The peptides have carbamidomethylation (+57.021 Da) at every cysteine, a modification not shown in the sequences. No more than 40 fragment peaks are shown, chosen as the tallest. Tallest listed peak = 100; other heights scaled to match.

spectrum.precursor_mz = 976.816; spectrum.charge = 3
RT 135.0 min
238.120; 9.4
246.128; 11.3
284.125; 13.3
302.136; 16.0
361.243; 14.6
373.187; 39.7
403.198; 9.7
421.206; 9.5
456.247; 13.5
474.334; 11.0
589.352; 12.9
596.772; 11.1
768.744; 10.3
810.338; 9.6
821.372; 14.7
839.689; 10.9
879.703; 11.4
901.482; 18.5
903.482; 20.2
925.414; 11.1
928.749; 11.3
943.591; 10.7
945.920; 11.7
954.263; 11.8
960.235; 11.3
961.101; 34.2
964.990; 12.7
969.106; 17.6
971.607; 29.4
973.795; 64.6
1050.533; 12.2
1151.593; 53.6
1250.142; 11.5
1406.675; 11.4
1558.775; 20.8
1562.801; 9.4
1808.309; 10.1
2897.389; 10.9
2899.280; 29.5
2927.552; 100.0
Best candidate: ETAFPFQPGSITEVCITFDQADLTIK
Confidence: 90%
Chemical formula: C132H202N30O43S
Monoisotopic mass: 2927.4263 Da
Explained intensity: 31%
Bond coverage: 8 of 25
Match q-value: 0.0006
Species: Rattus norvegicus
Measured neutral mass: 2927.426 Da
Residues the ladder does not order: E1-A3, F4-Q7, P8-I16, D19-A21, T24-K26
Fragment annotation:
mz,ion
284.125,b3-H2O
302.136,b3
361.243,y3
373.187,int PFQ
456.247,int PGSIT
474.334,y4
589.352,y5
821.372,b7
903.482,y8
1050.533,y9
1151.593,y10
1406.675,y12-H2O

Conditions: Sample origin: Rattus norvegicus. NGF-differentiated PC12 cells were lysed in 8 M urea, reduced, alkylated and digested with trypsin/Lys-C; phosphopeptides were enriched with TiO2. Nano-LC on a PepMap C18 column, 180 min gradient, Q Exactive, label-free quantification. enzyme=trypsin. Spectrometer: Q Exactive.